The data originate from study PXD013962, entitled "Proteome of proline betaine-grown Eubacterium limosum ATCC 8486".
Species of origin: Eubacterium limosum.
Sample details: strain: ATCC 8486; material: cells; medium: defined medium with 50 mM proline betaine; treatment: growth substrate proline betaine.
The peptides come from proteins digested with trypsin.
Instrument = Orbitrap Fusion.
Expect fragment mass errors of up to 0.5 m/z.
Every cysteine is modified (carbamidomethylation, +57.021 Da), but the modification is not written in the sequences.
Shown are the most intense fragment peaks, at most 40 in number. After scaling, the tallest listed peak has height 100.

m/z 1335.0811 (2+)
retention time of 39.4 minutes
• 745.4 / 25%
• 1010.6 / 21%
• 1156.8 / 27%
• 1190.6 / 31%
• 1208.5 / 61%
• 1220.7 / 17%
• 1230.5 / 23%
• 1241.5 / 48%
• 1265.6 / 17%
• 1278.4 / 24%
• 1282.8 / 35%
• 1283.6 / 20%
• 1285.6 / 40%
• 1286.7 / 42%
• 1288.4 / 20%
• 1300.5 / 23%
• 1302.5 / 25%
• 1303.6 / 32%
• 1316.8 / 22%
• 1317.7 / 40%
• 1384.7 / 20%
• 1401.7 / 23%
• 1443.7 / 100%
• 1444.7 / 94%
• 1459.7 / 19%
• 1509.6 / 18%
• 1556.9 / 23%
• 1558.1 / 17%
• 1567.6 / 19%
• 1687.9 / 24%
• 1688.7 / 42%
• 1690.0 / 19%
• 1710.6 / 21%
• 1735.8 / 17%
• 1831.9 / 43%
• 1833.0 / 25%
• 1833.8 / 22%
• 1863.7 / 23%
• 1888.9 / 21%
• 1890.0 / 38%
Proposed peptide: TSM[Oxidation]SDGWGGSMIGTEFSDIMYGVPK
Reliability: 0.90
Modifications: oxidation on M3
Molecular formula: C115H173N27O40S3
Mass error: -0.7 ppm
Intensity explained: 44%
Residues whose order the peaks leave open: T1-S2, M3-W7, G9-S10, G13-T14, F16-K25
Matched peaks: 1443.7 -> y13 | 1444.7 -> y13 M+1 | 1208.5 -> b12-H2O | 1241.5 -> y23²⁺ | 1831.9 -> y17 | 1285.6 -> y11 | 1156.8 -> y10 | 1833.0 -> y17 M+1 | 1687.9 -> y15 | 1556.9 -> y14 | 1888.9 -> y18 | 1384.7 -> b14 | 1265.6 -> b13-H2O